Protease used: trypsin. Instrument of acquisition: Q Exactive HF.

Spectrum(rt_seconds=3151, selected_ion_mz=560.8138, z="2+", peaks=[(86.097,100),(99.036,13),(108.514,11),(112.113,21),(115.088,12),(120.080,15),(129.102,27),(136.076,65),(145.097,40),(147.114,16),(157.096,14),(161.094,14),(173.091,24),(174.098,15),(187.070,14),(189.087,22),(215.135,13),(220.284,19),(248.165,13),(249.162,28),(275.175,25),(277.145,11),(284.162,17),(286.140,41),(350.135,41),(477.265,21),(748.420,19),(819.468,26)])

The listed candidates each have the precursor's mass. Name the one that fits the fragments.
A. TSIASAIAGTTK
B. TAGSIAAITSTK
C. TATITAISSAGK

The answer is TSIASAIAGTTK, option A.

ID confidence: 99%
Fragment ions: {"y1": 147.11, "y2": 248.17, "y5": 477.27, "y8": 748.42, "y9": 819.47, "b2": 189.09, "y1-H2O": 129.10, "b3-H2O": 284.16, "a2": 161.09, "imm(L/I)": 86.10}